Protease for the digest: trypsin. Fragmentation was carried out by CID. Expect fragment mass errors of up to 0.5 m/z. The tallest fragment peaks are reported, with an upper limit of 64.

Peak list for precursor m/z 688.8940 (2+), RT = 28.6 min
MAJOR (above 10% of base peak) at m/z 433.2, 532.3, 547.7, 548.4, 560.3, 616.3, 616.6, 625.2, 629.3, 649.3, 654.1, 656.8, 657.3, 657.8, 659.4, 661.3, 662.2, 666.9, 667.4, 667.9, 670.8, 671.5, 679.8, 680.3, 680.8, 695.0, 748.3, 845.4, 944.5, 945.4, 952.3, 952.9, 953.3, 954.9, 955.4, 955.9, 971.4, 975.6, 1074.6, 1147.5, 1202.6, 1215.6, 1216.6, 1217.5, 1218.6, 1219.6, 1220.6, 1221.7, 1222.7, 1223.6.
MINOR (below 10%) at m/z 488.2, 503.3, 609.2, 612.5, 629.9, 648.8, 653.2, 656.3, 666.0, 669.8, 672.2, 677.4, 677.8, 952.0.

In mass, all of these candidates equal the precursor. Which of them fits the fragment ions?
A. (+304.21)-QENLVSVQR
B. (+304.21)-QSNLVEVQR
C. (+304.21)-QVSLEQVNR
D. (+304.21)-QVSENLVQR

Option D. b and y ions matched to peaks: 5 for A, 6 for B, 5 for C and 9 for D.

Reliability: 0.98
Peak labels: 629.3 y5, 845.4 y7 +SE, 944.5 y8 +V, 433.2 b1 +(+304.21)-Q, 532.3 b2 +V, 748.3 b4 +SE, 975.6 b6 +NL, 1074.6 b7 +V, 1202.6 b8 +Q, 680.3 prec-18^2